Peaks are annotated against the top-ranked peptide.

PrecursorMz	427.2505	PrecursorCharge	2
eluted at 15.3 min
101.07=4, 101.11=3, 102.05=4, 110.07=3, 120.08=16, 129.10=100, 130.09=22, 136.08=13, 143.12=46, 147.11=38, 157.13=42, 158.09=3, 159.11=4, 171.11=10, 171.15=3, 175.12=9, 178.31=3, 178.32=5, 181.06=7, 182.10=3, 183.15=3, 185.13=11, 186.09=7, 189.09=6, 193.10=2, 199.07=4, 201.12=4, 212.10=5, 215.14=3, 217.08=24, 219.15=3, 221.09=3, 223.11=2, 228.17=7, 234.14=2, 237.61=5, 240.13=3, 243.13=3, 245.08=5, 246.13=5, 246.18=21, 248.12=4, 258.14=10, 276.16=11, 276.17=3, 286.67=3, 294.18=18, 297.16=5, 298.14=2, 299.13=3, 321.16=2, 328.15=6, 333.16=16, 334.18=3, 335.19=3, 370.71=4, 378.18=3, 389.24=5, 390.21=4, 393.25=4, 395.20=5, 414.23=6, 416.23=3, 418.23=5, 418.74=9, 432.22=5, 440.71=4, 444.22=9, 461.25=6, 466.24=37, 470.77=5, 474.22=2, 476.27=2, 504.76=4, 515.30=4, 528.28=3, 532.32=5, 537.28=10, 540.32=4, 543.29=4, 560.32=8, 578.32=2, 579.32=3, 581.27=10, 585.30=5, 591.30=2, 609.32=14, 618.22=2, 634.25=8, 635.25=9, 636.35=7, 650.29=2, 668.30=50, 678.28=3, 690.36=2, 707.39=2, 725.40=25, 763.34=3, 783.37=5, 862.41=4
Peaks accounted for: 101.07 immonium Q | 101.11 a1 | 120.08 immonium F | 129.10 y1-H2O | 130.09 y1-NH3 | 147.11 y1 | 276.17 y2-H2O | 294.18 y2 | 297.16 b3-NH3 | 393.25 y3 | 418.74 parent-NH3++ | 444.22 b4-NH3 | 461.25 b4 | 532.32 a5 | 540.32 y4 | 543.29 b5-NH3 | 560.32 b5 | 690.36 b6-NH3 | 707.39 b6 | 725.40 y6
Interpretation: KGQFVFK (99%)
Theoretical neutral mass: 852.4858 Da
Error: +0.8 ppm
Intensity explained: 33%
Backbone bonds with an ion: 5 of 6
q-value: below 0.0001
Observed mass: 852.486 Da
Order taken from the database: G2-Q3

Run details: Conditions of this sample: organism: Homo sapiens; method: Orbitrap Fusion Lumos, trypsin digest, EThcD. Proteolysis: trypsin. Ion dissociation was performed by HCD.